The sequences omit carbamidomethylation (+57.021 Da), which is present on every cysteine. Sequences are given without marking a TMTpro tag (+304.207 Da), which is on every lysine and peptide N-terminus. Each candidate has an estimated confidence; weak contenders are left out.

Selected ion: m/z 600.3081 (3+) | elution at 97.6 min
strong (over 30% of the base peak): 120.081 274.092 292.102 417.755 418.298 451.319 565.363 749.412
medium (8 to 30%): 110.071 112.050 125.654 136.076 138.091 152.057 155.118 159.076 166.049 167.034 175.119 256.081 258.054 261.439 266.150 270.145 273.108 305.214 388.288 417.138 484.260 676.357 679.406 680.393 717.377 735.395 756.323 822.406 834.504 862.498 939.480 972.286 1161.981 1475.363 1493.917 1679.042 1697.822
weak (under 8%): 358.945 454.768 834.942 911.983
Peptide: LFDS(ph)ICNNK (confidence 99%)
PTMs: phosphorylation on S4; Monoisotopic mass: 1797.8982 Da; Mass error: +2.4 ppm; Bond coverage: 5 of 8; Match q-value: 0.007; Measured neutral mass: 1797.902 Da; Order taken from the database: S4-C6
Marked peaks: 451.32 is y1, 679.41 is y3, 418.30 is b1, 565.36 is b2, 680.39 is b3, 822.41 is y4-17, 749.41 is b4-98, 862.50 is b5-98, 120.08 is imm F, 305.21 is intact tag

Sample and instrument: organism=Rattus norvegicus. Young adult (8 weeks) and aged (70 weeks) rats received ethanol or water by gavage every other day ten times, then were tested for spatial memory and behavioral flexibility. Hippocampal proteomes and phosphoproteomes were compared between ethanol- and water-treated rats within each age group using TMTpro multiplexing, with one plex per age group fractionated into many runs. The sample: material: hippocampus; time: young adult (8 weeks old at start); extract: phosphopeptide enrichment; tmt mix: ethanol gavage and water gavage rats; fraction: 10. The proteins were cleaved with trypsin. Tandem mass spectra were obtained on Q Exactive HF.